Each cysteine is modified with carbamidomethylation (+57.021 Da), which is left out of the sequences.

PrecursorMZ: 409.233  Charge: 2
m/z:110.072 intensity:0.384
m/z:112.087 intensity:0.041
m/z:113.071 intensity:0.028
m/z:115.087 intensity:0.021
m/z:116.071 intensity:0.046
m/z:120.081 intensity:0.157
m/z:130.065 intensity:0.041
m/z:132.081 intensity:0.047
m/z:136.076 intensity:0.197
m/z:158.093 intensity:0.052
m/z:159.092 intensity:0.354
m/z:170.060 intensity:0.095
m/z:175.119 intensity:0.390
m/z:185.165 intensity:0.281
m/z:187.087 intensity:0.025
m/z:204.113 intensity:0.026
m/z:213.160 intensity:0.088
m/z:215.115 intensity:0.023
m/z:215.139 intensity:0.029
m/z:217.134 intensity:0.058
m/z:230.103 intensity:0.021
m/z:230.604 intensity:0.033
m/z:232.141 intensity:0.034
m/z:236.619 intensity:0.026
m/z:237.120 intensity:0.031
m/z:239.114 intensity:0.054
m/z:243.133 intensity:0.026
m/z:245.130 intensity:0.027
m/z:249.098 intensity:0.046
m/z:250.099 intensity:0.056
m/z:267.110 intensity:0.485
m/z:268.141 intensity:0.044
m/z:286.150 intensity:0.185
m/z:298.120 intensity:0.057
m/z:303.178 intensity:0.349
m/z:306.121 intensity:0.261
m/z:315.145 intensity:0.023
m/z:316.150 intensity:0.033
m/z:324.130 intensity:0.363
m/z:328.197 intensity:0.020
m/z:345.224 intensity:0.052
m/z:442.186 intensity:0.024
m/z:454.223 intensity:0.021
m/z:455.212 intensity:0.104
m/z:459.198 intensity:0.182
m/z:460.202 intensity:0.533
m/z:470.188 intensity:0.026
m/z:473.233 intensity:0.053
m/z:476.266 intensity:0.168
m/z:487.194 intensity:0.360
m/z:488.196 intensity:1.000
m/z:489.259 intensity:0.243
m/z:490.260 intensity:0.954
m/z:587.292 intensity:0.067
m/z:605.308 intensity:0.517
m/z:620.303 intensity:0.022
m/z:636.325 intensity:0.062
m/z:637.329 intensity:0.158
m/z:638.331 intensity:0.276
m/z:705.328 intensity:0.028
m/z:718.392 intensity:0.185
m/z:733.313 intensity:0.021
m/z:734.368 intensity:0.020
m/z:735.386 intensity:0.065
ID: VLEMLGR 99%
Modified residues: none
Formula: C35H64N10O10S
Monoisotopic mass: 816.4528 Da
Matched intensity: 20%
Cleavages seen: 6 of 6
Observed mass: 816.451 Da
Order not shown by the fragments: none
Fragment ions:
m/z:110.072 intensity:0.384 assignment:unknown
m/z:112.087 intensity:0.041 assignment:immonium R-NH3
m/z:113.071 intensity:0.028 assignment:unknown
m/z:115.087 intensity:0.021 assignment:unknown
m/z:116.071 intensity:0.046 assignment:unknown
m/z:120.081 intensity:0.157 assignment:unknown
m/z:130.065 intensity:0.041 assignment:unknown
m/z:132.081 intensity:0.047 assignment:unknown
m/z:136.076 intensity:0.197 assignment:unknown
m/z:158.093 intensity:0.052 assignment:y1-NH3
m/z:159.092 intensity:0.354 assignment:unknown
m/z:170.060 intensity:0.095 assignment:unknown
m/z:175.119 intensity:0.390 assignment:y1
m/z:185.165 intensity:0.281 assignment:a2
m/z:187.087 intensity:0.025 assignment:unknown
m/z:204.113 intensity:0.026 assignment:unknown
m/z:213.160 intensity:0.088 assignment:b2
m/z:215.115 intensity:0.023 assignment:y2-NH3
m/z:215.139 intensity:0.029 assignment:unknown
m/z:217.134 intensity:0.058 assignment:unknown
m/z:230.103 intensity:0.021 assignment:unknown
m/z:230.604 intensity:0.033 assignment:unknown
m/z:232.141 intensity:0.034 assignment:y2
m/z:236.619 intensity:0.026 assignment:unknown
m/z:237.120 intensity:0.031 assignment:unknown
m/z:239.114 intensity:0.054 assignment:unknown
m/z:243.133 intensity:0.026 assignment:unknown
m/z:245.130 intensity:0.027 assignment:unknown
m/z:249.098 intensity:0.046 assignment:unknown
m/z:250.099 intensity:0.056 assignment:unknown
m/z:267.110 intensity:0.485 assignment:unknown
m/z:268.141 intensity:0.044 assignment:unknown
m/z:286.150 intensity:0.185 assignment:unknown
m/z:298.120 intensity:0.057 assignment:unknown
m/z:303.178 intensity:0.349 assignment:unknown
m/z:306.121 intensity:0.261 assignment:unknown
m/z:315.145 intensity:0.023 assignment:unknown
m/z:316.150 intensity:0.033 assignment:unknown
m/z:324.130 intensity:0.363 assignment:unknown
m/z:328.197 intensity:0.020 assignment:y3-NH3
m/z:345.224 intensity:0.052 assignment:y3
m/z:442.186 intensity:0.024 assignment:unknown
m/z:454.223 intensity:0.021 assignment:unknown
m/z:455.212 intensity:0.104 assignment:unknown
m/z:459.198 intensity:0.182 assignment:unknown
m/z:460.202 intensity:0.533 assignment:unknown
m/z:470.188 intensity:0.026 assignment:unknown
m/z:473.233 intensity:0.053 assignment:unknown
m/z:476.266 intensity:0.168 assignment:y4
m/z:487.194 intensity:0.360 assignment:unknown
m/z:488.196 intensity:1.000 assignment:unknown
m/z:489.259 intensity:0.243 assignment:unknown
m/z:490.260 intensity:0.954 assignment:unknown
m/z:587.292 intensity:0.067 assignment:y5-H2O
m/z:605.308 intensity:0.517 assignment:y5
m/z:620.303 intensity:0.022 assignment:unknown
m/z:636.325 intensity:0.062 assignment:unknown
m/z:637.329 intensity:0.158 assignment:unknown
m/z:638.331 intensity:0.276 assignment:unknown
m/z:705.328 intensity:0.028 assignment:unknown
m/z:718.392 intensity:0.185 assignment:y6
m/z:733.313 intensity:0.021 assignment:unknown
m/z:734.368 intensity:0.020 assignment:unknown
m/z:735.386 intensity:0.065 assignment:unknown

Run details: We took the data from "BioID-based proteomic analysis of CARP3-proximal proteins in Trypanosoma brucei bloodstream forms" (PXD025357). The biological source of the sample is Trypanosoma brucei. The peptides come from proteins digested with trypsin. The measurements were made on Q Exactive. Multiply charged fragments may be listed at their singly charged m/z, since the data were charge-deconvoluted.